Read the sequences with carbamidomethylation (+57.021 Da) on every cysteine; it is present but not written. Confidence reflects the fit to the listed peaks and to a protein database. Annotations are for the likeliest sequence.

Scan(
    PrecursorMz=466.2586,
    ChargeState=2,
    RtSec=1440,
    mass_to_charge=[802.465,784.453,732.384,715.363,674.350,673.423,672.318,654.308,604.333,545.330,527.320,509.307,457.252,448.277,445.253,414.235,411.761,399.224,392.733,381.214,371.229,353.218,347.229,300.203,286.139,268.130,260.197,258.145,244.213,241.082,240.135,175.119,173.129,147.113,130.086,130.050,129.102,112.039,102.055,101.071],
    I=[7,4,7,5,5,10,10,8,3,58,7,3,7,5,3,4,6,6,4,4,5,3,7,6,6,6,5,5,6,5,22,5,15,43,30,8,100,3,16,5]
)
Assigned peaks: 147.113 [y1 +K], 260.197 [y2 +I], 347.229 [y3 +S], 448.277 [y4 +T], 545.330 [y5 +P], 673.423 [y6 +K], 802.465 [y7 +E], 130.050 [b1 +(ac)-S], 672.318 [b6], 129.102 [y1-H2O], 130.086 [y1-NH3], 527.320 [y5-H2O], 784.453 [y7-H2O], 392.733 [y7-H2O^2+], 241.082 [b2-H2O], 654.308 [b6-H2O], 102.055 [a1], 457.252 [precursor-H2O^2+], 240.135 [int EK-H2O], 258.145 [int EK], 268.130 [int PTS-H2O], 286.139 [int PTS], 399.224 [int PTSI], 414.235 [int KPTS]
Possible sequences: {"(ac)-SEKPTSIK": 0.99}
Modified residues: acetylation on the N-terminus
Theoretical neutral mass: 930.5022 Da
Mass error: +0.5 ppm
Explained intensity: 82%
Cleavages seen: 7 of 7
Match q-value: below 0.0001
Protein: Rho-related protein racC (RACC, Q24816)
Position in protein: 2-9
Organism: Entamoeba histolytica
Precursor neutral mass: 930.503 Da

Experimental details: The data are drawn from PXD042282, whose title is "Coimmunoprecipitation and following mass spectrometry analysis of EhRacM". The sample was obtained from Entamoeba histolytica HM-1:IMSS. Recorded for this sample: strain: HM-1:IMSS; material: trophozoites; genotype: empty vector (pEhEx-HA mock); treatment: DSP crosslinking; medium: BIS medium; extract: anti-HA co-immunoprecipitation eluate. The enzyme used for digestion was trypsin. Which instrument? Orbitrap Fusion Lumos.